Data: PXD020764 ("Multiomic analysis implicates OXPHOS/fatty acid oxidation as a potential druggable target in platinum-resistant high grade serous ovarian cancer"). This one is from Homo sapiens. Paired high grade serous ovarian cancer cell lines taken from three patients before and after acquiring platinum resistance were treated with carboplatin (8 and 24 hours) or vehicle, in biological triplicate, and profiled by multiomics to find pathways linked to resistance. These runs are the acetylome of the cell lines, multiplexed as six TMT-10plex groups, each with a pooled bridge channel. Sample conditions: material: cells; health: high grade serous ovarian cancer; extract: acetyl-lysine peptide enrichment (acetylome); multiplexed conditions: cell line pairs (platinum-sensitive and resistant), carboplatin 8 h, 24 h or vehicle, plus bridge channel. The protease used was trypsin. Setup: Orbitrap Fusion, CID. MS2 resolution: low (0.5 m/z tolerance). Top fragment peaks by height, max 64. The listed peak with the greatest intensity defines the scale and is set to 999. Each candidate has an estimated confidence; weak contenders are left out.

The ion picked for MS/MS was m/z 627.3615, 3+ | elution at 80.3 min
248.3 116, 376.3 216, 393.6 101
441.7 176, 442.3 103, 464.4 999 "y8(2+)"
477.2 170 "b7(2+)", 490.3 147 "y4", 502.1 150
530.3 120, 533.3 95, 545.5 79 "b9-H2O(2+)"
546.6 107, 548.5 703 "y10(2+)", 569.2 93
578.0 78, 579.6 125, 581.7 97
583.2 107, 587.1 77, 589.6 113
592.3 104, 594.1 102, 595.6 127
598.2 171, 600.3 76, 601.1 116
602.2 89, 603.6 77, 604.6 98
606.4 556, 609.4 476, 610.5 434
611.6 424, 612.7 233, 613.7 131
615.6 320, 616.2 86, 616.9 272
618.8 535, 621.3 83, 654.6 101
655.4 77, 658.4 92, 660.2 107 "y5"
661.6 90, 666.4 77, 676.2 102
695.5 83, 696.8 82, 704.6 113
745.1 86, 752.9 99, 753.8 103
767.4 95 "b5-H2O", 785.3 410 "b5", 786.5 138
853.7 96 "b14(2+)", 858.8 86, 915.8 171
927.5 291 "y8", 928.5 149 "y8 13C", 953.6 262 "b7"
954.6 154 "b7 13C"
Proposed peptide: (tmt)-IIEEAPAPGIK(ac)SEVR [90%]
Mods: a TMT 6/10/11-plex tag on the N-terminus and acetylation on K11
Elemental formula: C81[13C]4H143N20[15N]O26
Calculated mass: 1879.0618 Da
Explained intensity: 32%
Backbone bonds with an ion: 5 of 14
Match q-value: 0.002
Source protein: Methylcrotonoyl-CoA carboxylase subunit alpha, mitochondrial (MCCC1, Q96RQ3)
Residues: 285-299
Species: Homo sapiens
Neutral mass: 1879.063 Da
Order not shown by the fragments: I1-A5, P6-A7, P8-I10, S12-V14